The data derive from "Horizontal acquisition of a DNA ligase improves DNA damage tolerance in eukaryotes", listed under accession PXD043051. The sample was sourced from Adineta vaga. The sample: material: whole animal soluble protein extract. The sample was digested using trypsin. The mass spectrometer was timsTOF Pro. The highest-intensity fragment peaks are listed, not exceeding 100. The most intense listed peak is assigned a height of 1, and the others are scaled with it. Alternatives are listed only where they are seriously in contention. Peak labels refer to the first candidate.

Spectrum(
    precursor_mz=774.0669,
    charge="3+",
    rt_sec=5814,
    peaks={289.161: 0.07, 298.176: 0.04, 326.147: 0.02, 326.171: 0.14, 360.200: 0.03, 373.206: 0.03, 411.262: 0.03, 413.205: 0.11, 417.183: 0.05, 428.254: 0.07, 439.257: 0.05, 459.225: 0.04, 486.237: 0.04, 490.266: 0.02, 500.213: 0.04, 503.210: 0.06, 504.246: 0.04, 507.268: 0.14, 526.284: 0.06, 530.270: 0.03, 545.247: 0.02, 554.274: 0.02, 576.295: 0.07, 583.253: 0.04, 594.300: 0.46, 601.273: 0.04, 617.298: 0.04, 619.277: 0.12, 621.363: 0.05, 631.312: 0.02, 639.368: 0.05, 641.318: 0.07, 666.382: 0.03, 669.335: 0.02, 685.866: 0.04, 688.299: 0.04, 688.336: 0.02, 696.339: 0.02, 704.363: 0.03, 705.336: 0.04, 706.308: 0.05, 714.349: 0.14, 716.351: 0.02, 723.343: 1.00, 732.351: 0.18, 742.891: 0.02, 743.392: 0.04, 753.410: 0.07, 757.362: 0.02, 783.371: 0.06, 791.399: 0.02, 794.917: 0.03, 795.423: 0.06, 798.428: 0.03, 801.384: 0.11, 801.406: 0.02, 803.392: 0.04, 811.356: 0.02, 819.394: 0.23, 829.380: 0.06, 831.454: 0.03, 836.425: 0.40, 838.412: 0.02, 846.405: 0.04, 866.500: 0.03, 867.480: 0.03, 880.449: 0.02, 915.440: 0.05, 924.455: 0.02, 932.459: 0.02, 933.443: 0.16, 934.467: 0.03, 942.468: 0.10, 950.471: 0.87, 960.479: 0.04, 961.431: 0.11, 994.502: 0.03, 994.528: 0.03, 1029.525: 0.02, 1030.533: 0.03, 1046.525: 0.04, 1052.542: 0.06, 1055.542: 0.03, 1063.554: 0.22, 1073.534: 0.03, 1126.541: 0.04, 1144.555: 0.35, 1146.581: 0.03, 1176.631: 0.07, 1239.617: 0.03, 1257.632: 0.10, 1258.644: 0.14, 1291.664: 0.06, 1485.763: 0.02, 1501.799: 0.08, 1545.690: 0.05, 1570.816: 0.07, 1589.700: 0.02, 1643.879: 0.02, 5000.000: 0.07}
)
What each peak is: 289.16 [y2], 298.18 [b3-H2O], 326.17 [internal PID], 360.20 [y3], 373.21 [b4], 411.26 [internal ISPI], 413.21 [internal DISP], 417.18 [internal IGMD], 439.26 [internal PIDL], 486.24 [b5-H2O], 504.25 [b5], 507.27 [y4], 576.30 [y5-H2O], 594.30 [y5], 601.27 [b6-H2O], 619.28 [b6], 666.38 [internal PIDLIN], 704.36 [a7], 705.34 [y6-H2O], 706.31 [y6-NH3], 714.35 [b7-H2O], 723.34 [y6], 732.35 [b7], 742.89 [y13-NH3 2+], 791.40 [a8], 794.92 [y14 2+], 801.38 [b8-H2O], 819.39 [b8], 836.43 [y7], 932.46 [y8-H2O], 933.44 [y8-NH3], 950.47 [y8], 994.50 [y18-NH3 2+], 1029.53 [b10], 1030.53 [b10 isotope], 1046.53 [y9-NH3], 1063.55 [y9], 1126.54 [b11-H2O], 1144.56 [b11], 1176.63 [y10], 1239.62 [b12-H2O], 1257.63 [b12], 1258.64 [b12 isotope], 1291.66 [y11], 1501.80 [y13], 1570.82 [y14-H2O]
Best match: TTIGMDISPIDLINIESFANR
Chance of being right: 99%
PTMs: none; Calculated monoisotopic mass: 2319.1780 Da; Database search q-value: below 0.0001; Measured neutral mass: 2319.179 Da; Residues the ladder does not order: T1-G4, P9-I10, N20-R21